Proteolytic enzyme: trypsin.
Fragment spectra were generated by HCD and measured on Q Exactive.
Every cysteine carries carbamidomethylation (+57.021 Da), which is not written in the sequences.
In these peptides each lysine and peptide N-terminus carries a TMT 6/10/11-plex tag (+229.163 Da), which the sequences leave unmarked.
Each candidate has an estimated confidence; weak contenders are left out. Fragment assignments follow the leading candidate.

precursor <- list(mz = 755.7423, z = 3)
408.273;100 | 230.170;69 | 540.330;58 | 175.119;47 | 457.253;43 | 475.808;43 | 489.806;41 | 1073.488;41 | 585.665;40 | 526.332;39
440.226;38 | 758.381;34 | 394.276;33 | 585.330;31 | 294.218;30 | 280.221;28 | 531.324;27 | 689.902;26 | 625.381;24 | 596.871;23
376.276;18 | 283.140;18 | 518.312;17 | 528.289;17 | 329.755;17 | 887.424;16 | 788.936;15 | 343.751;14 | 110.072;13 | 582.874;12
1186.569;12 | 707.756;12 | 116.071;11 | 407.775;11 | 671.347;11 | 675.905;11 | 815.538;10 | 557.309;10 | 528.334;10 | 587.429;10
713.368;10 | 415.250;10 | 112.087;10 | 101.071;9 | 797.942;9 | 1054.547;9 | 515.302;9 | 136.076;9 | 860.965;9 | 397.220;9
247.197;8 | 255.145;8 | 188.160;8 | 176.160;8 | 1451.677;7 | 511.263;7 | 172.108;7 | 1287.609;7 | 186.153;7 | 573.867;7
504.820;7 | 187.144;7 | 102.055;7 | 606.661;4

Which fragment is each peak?
175.12 -> y1 | 457.25 -> y4 | 528.29 -> y5 | 671.35 -> y6 | 758.38 -> y7 | 887.42 -> y8 | 1073.49 -> y10 | 1186.57 -> y11 | 1287.61 -> y12 | 587.43 -> b1 | 294.22 -> b1²⁺ | 343.75 -> b2²⁺ | 815.54 -> b3 | 408.27 -> b3²⁺ | 489.81 -> b4²⁺ | 540.33 -> b5²⁺ | 596.87 -> b6²⁺ | 625.38 -> b7²⁺ | 689.90 -> b8²⁺ | 797.94 -> b10²⁺ | 440.23 -> y4-NH3 | 511.26 -> y5-NH3 | 531.32 -> b5-H2O²⁺ | 788.94 -> b10-H2O²⁺ | 860.97 -> b11-NH3²⁺ | 283.14 -> internal PGQ | 101.07 -> imm. Q | 102.06 -> imm. E | 112.09 -> imm. R-NH3 | 136.08 -> imm. Y | 230.17 -> whole tag

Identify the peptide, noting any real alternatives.
KVEYTLGEESE(me)APGQR, 0.90

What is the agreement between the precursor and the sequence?
Compared with the calculated m/z (755.7424), the error amounts to -0.2 ppm.

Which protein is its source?
Eukaryotic translation initiation factor 4 gamma 1 (Eif4g1, Q6NZJ6), residues 1421 to 1436.